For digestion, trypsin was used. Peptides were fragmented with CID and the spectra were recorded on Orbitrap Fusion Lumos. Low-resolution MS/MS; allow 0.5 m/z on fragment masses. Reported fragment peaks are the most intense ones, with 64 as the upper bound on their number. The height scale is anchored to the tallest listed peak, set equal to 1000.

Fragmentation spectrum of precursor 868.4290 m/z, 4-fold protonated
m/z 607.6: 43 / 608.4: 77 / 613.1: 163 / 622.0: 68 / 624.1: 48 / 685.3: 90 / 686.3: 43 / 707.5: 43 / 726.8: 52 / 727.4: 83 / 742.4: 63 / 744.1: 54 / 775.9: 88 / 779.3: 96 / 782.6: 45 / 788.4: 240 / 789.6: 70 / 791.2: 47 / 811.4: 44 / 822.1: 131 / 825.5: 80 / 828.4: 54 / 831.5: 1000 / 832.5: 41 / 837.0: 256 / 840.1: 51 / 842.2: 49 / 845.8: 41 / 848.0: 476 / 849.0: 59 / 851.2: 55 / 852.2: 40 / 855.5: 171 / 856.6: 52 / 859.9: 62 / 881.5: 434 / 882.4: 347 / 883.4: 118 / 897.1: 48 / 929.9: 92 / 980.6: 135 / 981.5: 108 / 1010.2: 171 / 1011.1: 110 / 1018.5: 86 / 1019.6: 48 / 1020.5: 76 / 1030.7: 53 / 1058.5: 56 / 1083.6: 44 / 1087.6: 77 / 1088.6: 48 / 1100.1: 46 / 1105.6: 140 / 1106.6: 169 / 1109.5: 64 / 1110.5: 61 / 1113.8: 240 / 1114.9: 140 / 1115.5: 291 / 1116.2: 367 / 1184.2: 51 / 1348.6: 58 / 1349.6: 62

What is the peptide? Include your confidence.
  [+229.1629]-SGPEAALYSHPLPESC[+57.0215]LGEHEVPVPSYYR - confident, 99%

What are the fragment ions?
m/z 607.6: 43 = n/a / 608.4: 77 = n/a / 613.1: 163 = n/a / 622.0: 68 = n/a / 624.1: 48 = n/a / 685.3: 90 = y5 / 686.3: 43 = y5 M+1 / 707.5: 43 = n/a / 726.8: 52 = n/a / 727.4: 83 = n/a / 742.4: 63 = b6 / 744.1: 54 = n/a / 775.9: 88 = n/a / 779.3: 96 = n/a / 782.6: 45 = n/a / 788.4: 240 = b20(3+) / 789.6: 70 = n/a / 791.2: 47 = n/a / 811.4: 44 = n/a / 822.1: 131 = n/a / 825.5: 80 = n/a / 828.4: 54 = n/a / 831.5: 1000 = n/a / 832.5: 41 = n/a / 837.0: 256 = n/a / 840.1: 51 = b14(2+) / 842.2: 49 = n/a / 845.8: 41 = n/a / 848.0: 476 = n/a / 849.0: 59 = n/a / 851.2: 55 = n/a / 852.2: 40 = n/a / 855.5: 171 = b7 / 856.6: 52 = b7 M+1 / 859.9: 62 = n/a / 881.5: 434 = y7 / 882.4: 347 = n/a / 883.4: 118 = n/a / 897.1: 48 = n/a / 929.9: 92 = n/a / 980.6: 135 = y8 / 981.5: 108 = y8 M+1 / 1010.2: 171 = y17(2+) / 1011.1: 110 = n/a / 1018.5: 86 = b8 / 1019.6: 48 = b8 M+1 / 1020.5: 76 = n/a / 1030.7: 53 = n/a / 1058.5: 56 = n/a / 1083.6: 44 = n/a / 1087.6: 77 = b9-H2O / 1088.6: 48 = b9-H2O M+1 / 1100.1: 46 = n/a / 1105.6: 140 = b9 / 1106.6: 169 = n/a / 1109.5: 64 = y9 / 1110.5: 61 = n/a / 1113.8: 240 = n/a / 1114.9: 140 = n/a / 1115.5: 291 = y19(2+) / 1116.2: 367 = n/a / 1184.2: 51 = n/a / 1348.6: 58 = n/a / 1349.6: 62 = n/a

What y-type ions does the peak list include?
y5, y7, y8, y9, y17 and y19.

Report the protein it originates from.
Homeobox protein Hox-C10 (HOXC10, Q9NYD6), residues 122 to 150.

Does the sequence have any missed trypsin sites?
Zero missed sites.